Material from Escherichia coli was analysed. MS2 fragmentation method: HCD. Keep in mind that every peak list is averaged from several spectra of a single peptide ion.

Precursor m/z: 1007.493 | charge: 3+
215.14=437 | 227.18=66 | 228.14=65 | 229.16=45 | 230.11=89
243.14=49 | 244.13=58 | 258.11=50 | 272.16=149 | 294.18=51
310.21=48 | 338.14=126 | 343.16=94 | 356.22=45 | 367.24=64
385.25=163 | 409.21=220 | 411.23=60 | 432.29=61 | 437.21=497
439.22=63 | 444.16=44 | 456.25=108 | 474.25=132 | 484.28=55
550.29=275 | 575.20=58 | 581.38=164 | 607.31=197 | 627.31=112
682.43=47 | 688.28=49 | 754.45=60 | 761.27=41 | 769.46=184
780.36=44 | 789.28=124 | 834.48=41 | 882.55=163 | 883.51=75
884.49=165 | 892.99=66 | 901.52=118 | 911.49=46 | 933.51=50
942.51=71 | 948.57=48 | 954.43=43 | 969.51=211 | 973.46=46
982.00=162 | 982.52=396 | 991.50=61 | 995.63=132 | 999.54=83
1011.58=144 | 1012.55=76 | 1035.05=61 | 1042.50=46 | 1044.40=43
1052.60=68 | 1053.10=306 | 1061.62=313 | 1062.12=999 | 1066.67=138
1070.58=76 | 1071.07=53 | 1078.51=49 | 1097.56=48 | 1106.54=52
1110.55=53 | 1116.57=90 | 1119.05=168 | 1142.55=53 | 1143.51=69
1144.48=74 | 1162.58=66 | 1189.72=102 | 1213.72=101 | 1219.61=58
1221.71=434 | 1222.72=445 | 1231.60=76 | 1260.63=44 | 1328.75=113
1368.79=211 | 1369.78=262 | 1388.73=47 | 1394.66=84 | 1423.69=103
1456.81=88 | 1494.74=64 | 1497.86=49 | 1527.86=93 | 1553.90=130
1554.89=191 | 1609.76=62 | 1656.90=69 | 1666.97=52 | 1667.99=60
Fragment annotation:
b2: 230.11
y4: 432.29
y6: 682.43
y7: 769.46
y8: 882.55
y16-NH3++: 884.49
y16++: 892.99
y17-H2O++: 933.51
y17++: 942.51
y9: 995.63
y18++: 999.54
y19++: 1035.05
y10: 1066.67
y20++: 1070.58
y20++ iso1: 1071.07
y11: 1213.72
y12: 1328.75
y13: 1456.81
y14: 1527.86
y15: 1656.90
Possible peptides: {"QTGC[Carbamidomethyl]AM[Oxidation]LCAANVQEAQDFALISHIATLK": 0.99}
Modified residues: carbamidomethylation on C4 and oxidation on M6
Share of listed intensity explained: 16%
Bonds covered: 17 of 27